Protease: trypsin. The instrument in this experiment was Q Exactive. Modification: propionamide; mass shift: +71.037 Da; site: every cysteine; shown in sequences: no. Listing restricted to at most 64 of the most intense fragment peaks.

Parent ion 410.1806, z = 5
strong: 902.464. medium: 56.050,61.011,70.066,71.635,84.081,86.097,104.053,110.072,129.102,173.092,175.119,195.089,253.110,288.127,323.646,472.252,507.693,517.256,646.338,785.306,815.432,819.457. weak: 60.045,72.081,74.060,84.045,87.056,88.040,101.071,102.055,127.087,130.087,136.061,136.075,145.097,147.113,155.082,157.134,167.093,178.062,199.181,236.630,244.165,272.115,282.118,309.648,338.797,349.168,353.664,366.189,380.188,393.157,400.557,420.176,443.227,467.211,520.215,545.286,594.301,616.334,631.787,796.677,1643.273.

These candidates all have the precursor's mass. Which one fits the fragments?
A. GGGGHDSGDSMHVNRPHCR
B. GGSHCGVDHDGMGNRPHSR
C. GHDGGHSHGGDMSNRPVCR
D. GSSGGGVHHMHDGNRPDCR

Answer C: GHDGGHSHGGDMSNRPVCR. Matched fragment ions of the b and y series: 3 for A, 1 for B, 13 for C and 2 for D.

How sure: secure
Assigned peaks:
y7	902.464
immonium H	110.072
immonium M	104.053
b11++	507.693
immonium P	70.066
b2	195.089
y6	815.432
b8	785.306
y1	175.119
y8++	517.256
immonium S	60.045
a2	167.093
immonium V	72.081
y4	545.286
b11+++	338.797
y11++	631.787
a3	282.118
b8++	393.157
immonium D	88.040
y12+++	467.211
immonium N	87.056
y2	349.168
y7-NH3++	443.227